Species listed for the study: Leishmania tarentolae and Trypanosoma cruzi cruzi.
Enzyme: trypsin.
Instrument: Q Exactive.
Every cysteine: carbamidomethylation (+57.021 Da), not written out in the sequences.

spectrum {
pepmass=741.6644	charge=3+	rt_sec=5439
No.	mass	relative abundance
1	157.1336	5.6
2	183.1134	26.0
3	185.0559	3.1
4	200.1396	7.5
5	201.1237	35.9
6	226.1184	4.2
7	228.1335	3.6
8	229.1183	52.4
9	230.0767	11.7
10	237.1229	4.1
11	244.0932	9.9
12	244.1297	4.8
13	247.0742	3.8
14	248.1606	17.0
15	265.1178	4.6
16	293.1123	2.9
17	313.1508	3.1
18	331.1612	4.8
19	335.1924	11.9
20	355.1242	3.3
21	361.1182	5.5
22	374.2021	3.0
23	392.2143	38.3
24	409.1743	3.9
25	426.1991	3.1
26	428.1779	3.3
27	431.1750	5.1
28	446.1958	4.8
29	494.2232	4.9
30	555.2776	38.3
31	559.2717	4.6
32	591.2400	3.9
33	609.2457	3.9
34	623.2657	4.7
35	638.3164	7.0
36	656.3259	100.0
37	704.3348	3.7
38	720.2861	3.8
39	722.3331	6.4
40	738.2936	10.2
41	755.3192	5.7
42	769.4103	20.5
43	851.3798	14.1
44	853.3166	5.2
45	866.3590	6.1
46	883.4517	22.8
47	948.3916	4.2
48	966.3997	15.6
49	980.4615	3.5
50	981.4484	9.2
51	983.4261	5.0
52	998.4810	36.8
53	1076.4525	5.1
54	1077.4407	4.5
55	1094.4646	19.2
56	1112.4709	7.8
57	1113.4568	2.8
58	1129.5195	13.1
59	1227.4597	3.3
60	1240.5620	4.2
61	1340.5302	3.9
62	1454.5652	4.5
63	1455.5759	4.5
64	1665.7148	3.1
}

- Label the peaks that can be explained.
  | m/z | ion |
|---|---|
| 200.1396 | internal NI-CO |
| 201.1237 | a_2 |
| 228.1335 | internal NI |
| 229.1183 | b_2 |
| 230.0767 | internal DN |
| 237.1229 | internal TY-CO |
| 244.0932 | internal DQ |
| 244.1297 | internal DK |
| 247.0742 | internal MD |
| 248.1606 | y_2 |
| 265.1178 | internal TY |
| 293.1123 | internal YE |
| 313.1508 | internal SDK-H2O |
| 331.1612 | internal SDK |
| 335.1924 | y_3 |
| 361.1182 | internal MDN |
| 374.2021 | y_4-H2O |
| 392.2143 | y_4 |
| 409.1743 | internal TYGS |
| 431.1750 | b_4 |
| 494.2232 | internal SDKY |
| 555.2776 | y_5 |
| 559.2717 | b_5 |
| 638.3164 | y_6-H2O |
| 656.3259 | y_6 |
| 722.3331 | b_6 |
| 769.4103 | y_7 |
| 851.3798 | b_7 |
| 883.4517 | y_8 |
| 948.3916 | b_8-H2O |
| 966.3997 | b_8 |
| 980.4615 | y_9-H2O |
| 981.4484 | y_9-NH3 |
| 998.4810 | y_9 |
| 1076.4525 | b_9-H2O |
| 1077.4407 | b_9-NH3 |
| 1094.4646 | b_9 |
| 1129.5195 | y_10 |
| 1240.5620 | y_11-NH3 |
| 1340.5302 | b_11 |
| 1454.5652 | b_12 |
| 1455.5759 | b_12 iso1 |

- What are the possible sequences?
  1. LDSDKYEDQMDNITYGSTK, probability 0.99